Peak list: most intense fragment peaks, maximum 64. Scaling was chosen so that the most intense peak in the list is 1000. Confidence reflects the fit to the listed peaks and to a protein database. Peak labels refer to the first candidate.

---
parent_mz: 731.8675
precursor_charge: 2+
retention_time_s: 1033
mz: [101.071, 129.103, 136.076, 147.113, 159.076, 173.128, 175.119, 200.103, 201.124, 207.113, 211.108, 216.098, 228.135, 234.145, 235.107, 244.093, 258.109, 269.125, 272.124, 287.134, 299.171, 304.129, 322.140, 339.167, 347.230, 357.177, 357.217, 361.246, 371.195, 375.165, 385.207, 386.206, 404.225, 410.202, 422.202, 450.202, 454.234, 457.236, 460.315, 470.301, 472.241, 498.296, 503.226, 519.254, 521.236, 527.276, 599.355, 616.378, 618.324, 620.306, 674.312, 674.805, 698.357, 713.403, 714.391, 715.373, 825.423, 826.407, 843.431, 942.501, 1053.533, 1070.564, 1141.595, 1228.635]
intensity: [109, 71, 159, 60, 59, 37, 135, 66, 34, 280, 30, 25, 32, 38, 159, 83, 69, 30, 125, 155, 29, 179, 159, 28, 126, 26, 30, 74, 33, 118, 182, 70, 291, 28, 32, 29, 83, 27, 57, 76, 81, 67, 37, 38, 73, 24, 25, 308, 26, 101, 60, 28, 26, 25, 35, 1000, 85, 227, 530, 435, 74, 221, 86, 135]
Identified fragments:
101.071: imm. Q
136.076: imm. Y
159.076: int SA
175.119: y1
200.103: int AQ
207.113: a2
228.135: int QV
235.107: b2
244.093: int DGA
269.125: int SAQ-H2O
272.124: int VDG
287.134: int SAQ
299.171: int AQV
304.129: b3-H2O
322.140: b3
375.165: b4-H2O
386.206: int SAQV
404.225: y4
450.202: int YSAQ
503.226: b5-H2O
519.254: y5
521.236: b5
527.276: y10-NH3(2+)
618.324: y6
620.306: b6
715.373: y7
825.423: y8-H2O
826.407: y8-NH3
843.431: y8
942.501: y9
1053.533: y10-NH3
1070.564: y10
1141.595: y11
1228.635: y12
Proposed peptide: AYSAQVQPVDGATR
Confidence: 99%
Modifications: none
Formula: C62H99N19O22
Calculated monoisotopic mass: 1461.7212 Da
Explained intensity: 75%
Bonds covered: 10 of 13
Protein match: UPF0488 protein C8orf33 (C8orf33, Q9H7E9)
Stretches of unproven order: A1-Y2, G11-T13

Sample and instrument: The sample is from Homo sapiens. Sample details: run type: fraction series; strain: Hep3B; material: cells; health: hepatocellular carcinoma; method: Q Exactive, data-dependent LC-MS/MS; fraction: fraction 20. Acquired with HCD fragmentation.